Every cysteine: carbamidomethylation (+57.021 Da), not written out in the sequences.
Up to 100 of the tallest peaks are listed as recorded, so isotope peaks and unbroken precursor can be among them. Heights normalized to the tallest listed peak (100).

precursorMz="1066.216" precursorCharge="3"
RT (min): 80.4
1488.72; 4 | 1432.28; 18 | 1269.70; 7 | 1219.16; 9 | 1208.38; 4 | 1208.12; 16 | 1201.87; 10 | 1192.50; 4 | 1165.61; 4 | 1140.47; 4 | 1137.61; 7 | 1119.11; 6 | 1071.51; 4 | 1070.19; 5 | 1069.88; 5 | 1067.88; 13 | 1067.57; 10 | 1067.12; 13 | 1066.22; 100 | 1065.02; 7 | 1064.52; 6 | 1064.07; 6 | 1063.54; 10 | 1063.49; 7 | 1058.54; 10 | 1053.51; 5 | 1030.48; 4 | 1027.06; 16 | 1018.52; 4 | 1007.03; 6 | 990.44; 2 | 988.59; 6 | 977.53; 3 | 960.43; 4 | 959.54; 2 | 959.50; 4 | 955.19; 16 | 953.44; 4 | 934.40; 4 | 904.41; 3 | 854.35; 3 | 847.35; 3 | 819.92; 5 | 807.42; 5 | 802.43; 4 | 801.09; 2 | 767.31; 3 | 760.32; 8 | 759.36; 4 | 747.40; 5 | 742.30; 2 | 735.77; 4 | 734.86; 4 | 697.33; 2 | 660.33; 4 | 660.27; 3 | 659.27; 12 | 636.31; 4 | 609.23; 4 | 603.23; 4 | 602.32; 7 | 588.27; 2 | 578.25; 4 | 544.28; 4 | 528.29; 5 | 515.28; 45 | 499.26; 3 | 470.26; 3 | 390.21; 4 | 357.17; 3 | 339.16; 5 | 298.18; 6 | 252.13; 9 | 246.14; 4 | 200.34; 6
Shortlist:
#1 MSDPDLTSLALGIDLTTLGLNLNSTENLHK | tentative, 60%
Measured neutral mass: 3195.626 Da
Fragment matches: [(528.29, "y9 2+"), (1027.06, "y19 2+"), (1119.11, "y21 2+"), (1219.16, "y23 2+"), (1269.70, "y24 2+"), (1432.28, "y27 2+"), (955.19, "y27 3+"), (659.27, "b6"), (760.32, "b7"), (847.35, "b8"), (960.43, "b9"), (1018.52, "y19-NH3 2+"), (742.30, "b7-H2O"), (1066.22, "precursor 3+"), (357.17, "internal ENL"), (660.27, "b6 M+1")]

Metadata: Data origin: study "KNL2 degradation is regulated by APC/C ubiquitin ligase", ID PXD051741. Species sampled: Arabidopsis thaliana. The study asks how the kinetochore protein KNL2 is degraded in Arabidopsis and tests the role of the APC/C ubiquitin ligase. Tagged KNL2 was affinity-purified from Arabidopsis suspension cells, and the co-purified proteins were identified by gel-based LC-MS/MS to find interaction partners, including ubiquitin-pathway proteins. Recorded for this sample: extract: IgG bead affinity purification, in-gel tryptic digest. The peptides result from digestion with trypsin. Analysis was carried out on maXis.